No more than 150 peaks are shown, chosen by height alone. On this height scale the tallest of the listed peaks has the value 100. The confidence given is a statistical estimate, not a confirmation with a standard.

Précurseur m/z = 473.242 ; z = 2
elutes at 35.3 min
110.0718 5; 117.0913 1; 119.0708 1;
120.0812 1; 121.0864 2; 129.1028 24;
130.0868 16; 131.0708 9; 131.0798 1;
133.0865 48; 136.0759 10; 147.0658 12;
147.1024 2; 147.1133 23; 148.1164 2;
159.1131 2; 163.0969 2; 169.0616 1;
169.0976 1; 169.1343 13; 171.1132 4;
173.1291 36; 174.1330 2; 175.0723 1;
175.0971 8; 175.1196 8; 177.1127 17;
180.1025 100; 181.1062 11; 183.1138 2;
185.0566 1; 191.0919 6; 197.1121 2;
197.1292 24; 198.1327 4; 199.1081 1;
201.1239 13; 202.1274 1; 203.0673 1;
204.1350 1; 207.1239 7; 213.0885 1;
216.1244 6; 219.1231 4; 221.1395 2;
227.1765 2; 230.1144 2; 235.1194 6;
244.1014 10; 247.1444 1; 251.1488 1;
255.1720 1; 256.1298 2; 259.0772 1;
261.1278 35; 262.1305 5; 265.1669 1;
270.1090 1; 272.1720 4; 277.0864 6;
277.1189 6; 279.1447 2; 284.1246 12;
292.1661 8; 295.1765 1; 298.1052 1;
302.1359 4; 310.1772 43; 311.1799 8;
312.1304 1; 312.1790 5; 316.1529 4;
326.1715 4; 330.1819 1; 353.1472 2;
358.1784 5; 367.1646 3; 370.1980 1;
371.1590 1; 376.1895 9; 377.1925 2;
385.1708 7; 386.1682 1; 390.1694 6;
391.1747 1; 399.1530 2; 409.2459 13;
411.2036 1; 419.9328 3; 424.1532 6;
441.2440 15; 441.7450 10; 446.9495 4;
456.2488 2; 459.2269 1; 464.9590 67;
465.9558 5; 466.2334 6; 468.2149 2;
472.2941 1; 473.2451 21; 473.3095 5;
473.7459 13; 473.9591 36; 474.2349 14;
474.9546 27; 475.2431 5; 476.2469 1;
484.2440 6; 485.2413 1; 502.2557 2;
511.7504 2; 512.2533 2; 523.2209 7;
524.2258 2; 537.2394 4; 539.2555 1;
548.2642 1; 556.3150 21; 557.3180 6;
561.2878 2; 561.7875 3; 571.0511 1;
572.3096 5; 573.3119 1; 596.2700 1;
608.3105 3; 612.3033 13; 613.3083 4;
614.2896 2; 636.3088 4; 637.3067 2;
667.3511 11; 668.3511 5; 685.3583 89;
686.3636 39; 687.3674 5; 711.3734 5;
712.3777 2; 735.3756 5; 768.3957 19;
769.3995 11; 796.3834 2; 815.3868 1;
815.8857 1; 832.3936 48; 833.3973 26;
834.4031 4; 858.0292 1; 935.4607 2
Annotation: 120.0812 = imm. F | 129.1028 = y1-H2O | 130.0868 = y1-NH3 | 136.0759 = imm. Y | 147.1133 = y1 | 148.1164 = y1 isotope | 197.1292 = b2-CH4SO | 198.1327 = b2-CH4SO isotope | 261.1278 = b2 | 262.1305 = b2 isotope | 292.1661 = y2-H2O | 310.1772 = y2 | 311.1799 = y2 isotope | 326.1715 = b3-CH4SO | 358.1784 = internal EFV-H2O | 376.1895 = internal EFV | 377.1925 = internal EFV isotope | 390.1694 = b3 | 391.1747 = b3 isotope | 409.2459 = y3 | 424.1532 = internal M[+15.9949]EF | 441.2440 = p-CH4SO²⁺ | 441.7450 = p-CH4SO²⁺ isotope | 473.2451 = p²⁺ | 473.7459 = p²⁺ isotope | 523.2209 = internal M[+15.9949]EFV | 524.2258 = internal M[+15.9949]EFV isotope | 537.2394 = b4 | 539.2555 = internal EFVY | 556.3150 = y4 | 557.3180 = y4 isotope | 572.3096 = b5-CH4SO | 573.3119 = b5-CH4SO isotope | 608.3105 = a5 | 636.3088 = b5 | 637.3067 = b5 isotope | 667.3511 = y5-H2O | 668.3511 = y5-H2O isotope | 685.3583 = y5 | 686.3636 = y5 isotope | 687.3674 = y5 2nd isotope | 735.3756 = b6-CH4SO | 768.3957 = y6-CH4SO | 769.3995 = y6-CH4SO isotope | 832.3936 = y6 | 833.3973 = y6 isotope | 834.4031 = y6 2nd isotope
Putative peptide: LM[+15.9949]EFVYK
P(correct): 99%
PTMs: oxidation on M2 | Molecular formula: C45H68N8O12S | Intensity explained: 48% | Cleavages seen: 6 of 6 | Observed mass: 944.469 Da | Order not fixed by the main ion series: none

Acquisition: The origin of the sample is Homo sapiens. Protein digestion was performed with trypsin. Fragmented by HCD.